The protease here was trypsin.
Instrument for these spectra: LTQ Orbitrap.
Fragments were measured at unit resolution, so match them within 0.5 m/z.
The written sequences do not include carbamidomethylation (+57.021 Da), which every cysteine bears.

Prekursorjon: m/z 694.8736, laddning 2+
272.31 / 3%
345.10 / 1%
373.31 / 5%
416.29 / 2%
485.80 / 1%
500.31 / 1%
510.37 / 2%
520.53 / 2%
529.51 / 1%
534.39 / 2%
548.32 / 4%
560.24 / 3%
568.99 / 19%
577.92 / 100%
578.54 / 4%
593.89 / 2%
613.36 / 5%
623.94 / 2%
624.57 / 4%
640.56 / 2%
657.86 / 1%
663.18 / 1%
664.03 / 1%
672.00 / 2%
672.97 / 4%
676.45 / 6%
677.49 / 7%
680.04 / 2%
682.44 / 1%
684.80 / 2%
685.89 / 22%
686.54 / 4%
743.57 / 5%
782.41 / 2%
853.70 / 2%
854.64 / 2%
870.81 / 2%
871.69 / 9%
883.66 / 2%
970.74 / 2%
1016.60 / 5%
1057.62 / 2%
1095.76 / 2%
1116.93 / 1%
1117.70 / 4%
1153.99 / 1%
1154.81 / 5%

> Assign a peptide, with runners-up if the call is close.
YAPSVQLNHTPR(+6) (0.99)

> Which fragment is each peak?
743.57 (y6) | 871.69 (y7) | 1057.62 (y9) | 1154.81 (y10) | 577.92 (y10 2+) | 568.99 (y10-H2O 2+) | 685.89 (p-H2O 2+)

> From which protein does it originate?
Histone deacetylase RPD3 (RPD3, P32561), residues 385 to 396.

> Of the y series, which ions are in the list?
y6, y7, y9 and y10.

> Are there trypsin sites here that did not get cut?
Zero.